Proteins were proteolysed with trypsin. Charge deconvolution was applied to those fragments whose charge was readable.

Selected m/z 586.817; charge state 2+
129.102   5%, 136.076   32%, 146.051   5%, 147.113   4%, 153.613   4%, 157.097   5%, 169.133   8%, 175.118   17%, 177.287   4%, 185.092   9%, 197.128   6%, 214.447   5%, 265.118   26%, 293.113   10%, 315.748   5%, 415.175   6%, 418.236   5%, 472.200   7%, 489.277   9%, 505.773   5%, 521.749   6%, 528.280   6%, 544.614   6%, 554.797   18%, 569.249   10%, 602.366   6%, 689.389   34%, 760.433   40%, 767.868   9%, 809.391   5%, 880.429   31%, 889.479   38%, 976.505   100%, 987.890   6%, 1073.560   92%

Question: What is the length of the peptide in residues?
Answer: 12 amino acid residues.

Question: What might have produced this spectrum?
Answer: VPSEASLASGVR (prob. 0.99)

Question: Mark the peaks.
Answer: 175.12: y1 | 418.24: y4 | 489.28: y5 | 602.37: y6 | 689.39: y7 | 760.43: y8 | 889.48: y9 | 976.51: y10 | 1073.56: y11 | 197.13: b2 | 528.28: y11-H2O²⁺ | 169.13: a2 | 129.10: int GV-CO | 157.10: int GV | 185.09: int PS | 472.20: int PSEAS

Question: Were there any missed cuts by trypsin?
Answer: None present.

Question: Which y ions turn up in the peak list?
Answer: y1, y4, y5, y6, y7, y8, y9, y10 and y11.